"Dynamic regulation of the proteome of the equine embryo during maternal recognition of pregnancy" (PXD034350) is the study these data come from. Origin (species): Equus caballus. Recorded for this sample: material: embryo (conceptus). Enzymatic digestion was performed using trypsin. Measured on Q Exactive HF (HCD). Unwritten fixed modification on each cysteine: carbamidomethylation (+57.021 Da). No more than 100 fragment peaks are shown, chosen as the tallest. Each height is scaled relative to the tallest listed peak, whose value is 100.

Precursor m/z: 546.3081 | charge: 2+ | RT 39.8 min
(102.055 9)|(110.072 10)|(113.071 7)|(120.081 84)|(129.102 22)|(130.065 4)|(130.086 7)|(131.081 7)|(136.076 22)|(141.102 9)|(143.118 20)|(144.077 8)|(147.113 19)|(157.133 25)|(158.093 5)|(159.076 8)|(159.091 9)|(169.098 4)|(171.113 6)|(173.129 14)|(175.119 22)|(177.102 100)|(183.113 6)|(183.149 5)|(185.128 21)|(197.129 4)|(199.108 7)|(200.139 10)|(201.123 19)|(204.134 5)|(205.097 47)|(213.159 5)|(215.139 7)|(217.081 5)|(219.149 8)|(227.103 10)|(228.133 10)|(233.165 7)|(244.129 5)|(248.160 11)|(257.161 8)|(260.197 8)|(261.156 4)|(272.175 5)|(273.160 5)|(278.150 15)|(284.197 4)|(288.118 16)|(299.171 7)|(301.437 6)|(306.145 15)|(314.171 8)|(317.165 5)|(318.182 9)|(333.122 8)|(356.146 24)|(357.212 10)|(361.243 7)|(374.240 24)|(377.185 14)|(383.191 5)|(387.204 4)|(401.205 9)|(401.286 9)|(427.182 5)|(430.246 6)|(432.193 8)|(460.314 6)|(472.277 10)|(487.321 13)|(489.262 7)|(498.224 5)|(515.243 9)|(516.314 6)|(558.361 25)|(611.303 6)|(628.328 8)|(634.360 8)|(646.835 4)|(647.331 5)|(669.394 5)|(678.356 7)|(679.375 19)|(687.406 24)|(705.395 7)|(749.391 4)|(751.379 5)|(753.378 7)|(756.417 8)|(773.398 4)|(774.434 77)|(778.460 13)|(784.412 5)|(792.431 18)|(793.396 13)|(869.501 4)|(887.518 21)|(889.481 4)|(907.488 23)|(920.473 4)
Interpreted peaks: 102.055 immonium E, 120.081 immonium F, 129.102 y1-18, 130.086 y1-17, 147.113 y1, 177.102 a2, 205.097 b2, 260.197 y2, 288.118 int SEA, 299.171 int ALN, 314.171 int EAL, 318.182 b3, 357.212 y3-17, 374.240 y3, 387.204 b4-18, 401.205 int LSEA, 487.321 y4, 558.361 y5, 669.394 y6-18, 687.406 y6, 756.417 y7-18, 774.434 y7, 869.501 y8-18, 887.518 y8
Likeliest peptide: GFLSEALNLK [high, 99%]
Modifications: none
Molecular formula: C50H82N12O15
Monoisotopic mass: 1090.6023 Da
Precursor mass error: -0.6 ppm
Bond coverage: 8 of 9
From protein: Bifunctional epoxide hydrolase 2 (EPHX2, F7C407)
Taxon: Equus caballus
Residues the ladder does not order: G1-F2